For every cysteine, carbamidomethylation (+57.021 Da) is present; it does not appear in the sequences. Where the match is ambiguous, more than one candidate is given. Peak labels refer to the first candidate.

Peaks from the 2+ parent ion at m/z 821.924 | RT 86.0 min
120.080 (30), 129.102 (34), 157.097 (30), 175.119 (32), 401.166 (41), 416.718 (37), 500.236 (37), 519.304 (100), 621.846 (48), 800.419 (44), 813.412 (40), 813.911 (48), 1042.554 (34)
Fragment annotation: 175.119 y1 +R; 519.304 y4 +STR; 416.718 y7^2 +PTD; 621.846 y11^2; 157.097 b1 +[+43.0058]-I; 401.166 b3 +ED; 500.236 b4 +V; 129.102 a1; 813.412 p-NH3^2; 813.911 p-NH3^2 isotope
Sequence: [+43.0058]-IEDVTPIPTDSTRR
Estimated probability: 90%
Molecular formula: C68H115N21O26
Theoretical neutral mass: 1641.8322 Da
Intensity explained: 81%
Bonds covered: 6 of 13
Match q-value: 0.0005
Neutral mass: 1641.833 Da

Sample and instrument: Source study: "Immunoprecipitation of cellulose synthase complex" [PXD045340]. The biological material was derived from Arabidopsis thaliana. Experimental condition: material: seedlings; genotype: expressing LTi6b-GFP; treatment: control bait LTi6b-GFP; time: 10 days old; extract: GFP-Trap immunoprecipitation, on-bead trypsin digest. Protease for the digest: trypsin. Tandem mass spectra were obtained on Q Exactive by means of HCD fragmentation.